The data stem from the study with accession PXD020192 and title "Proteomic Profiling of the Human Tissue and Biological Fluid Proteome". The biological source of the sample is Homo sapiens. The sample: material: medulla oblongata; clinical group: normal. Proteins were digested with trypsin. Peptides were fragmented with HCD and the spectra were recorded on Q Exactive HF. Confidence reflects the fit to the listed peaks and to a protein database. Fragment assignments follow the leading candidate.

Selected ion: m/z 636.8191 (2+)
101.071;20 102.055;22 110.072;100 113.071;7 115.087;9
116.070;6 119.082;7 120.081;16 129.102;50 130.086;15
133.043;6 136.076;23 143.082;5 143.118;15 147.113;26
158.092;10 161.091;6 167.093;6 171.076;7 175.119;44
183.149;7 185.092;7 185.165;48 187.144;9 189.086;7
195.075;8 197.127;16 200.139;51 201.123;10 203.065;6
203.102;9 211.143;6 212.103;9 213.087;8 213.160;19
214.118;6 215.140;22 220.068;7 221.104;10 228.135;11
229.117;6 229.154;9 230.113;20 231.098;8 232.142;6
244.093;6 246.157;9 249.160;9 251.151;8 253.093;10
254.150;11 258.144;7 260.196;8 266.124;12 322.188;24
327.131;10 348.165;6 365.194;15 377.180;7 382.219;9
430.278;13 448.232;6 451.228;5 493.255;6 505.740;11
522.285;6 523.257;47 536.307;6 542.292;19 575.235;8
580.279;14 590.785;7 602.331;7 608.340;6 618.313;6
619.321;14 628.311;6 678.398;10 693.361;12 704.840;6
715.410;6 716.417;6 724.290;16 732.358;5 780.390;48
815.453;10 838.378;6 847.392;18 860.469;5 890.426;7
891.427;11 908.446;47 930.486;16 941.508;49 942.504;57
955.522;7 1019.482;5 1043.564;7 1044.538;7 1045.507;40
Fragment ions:
  110.072 immonium H
  200.139 a2
  780.390 y6
  908.446 y7
  523.257 y8²⁺
  175.119 y1
  1045.507 y8
  322.188 y2
  102.055 immonium E
  101.071 immonium Q
  120.081 immonium F
  365.194 b3
  580.279 b5
  693.361 b6
  891.427 y7-NH3
  228.135 b2
  158.092 y1-NH3
  890.426 y7-H2O
  628.311 prec-NH3²⁺
  493.255 b4
  451.228 y3
What it could be:
1. [+57.0215]-GLHQSIEEFR [moderate]